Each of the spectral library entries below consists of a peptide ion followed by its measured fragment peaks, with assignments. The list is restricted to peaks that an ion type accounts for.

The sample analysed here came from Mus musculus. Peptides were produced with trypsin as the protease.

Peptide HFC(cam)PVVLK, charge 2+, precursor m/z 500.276
267.123 15 b2-H2O
285.133 54 b2
359.264 14 y3
417.164 4 a3
427.153 63 b3-H2O
445.168 100 b3
456.225 25 int. C(cam)PVV
542.222 5 b4
555.379 28 y5
641.288 73 b5
712.356 18 a6
715.418 50 y6
722.347 5 b6-H2O
740.353 96 b6
853.429 14 b7
862.487 13 y7
Estimated confidence: very strong, 99%

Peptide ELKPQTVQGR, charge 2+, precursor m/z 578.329
560.315 1 y5
688.377 2 y6
767.418 3 y7-H2O
768.395 3 y7-NH3
785.427 100 y7
913.521 3 y8
Estimated confidence: very strong, 99%

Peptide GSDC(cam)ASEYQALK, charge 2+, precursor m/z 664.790
260.081 5 b3
331.228 4 y3
419.714 6 y7++
473.141 3 b5-H2O
491.152 8 b5
535.249 5 y9++
622.358 23 y5
656.287 9 prec-NH3++
751.395 21 y6
821.396 4 y7-NH3
838.423 100 y7
909.463 54 y8
1069.488 13 y9
Estimated confidence: very strong, 99%

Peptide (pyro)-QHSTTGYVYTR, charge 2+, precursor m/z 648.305
249.094 3 b2
419.172 4 b4-H2O
502.219 22 b9-NH3++
701.366 11 y5
758.299 5 b7
758.388 100 y6
857.364 6 b8
859.424 53 y7
942.471 8 y8-H2O
960.467 50 y8
1047.499 47 y9
1103.466 4 b10-H2O
Estimated confidence: very strong, 99%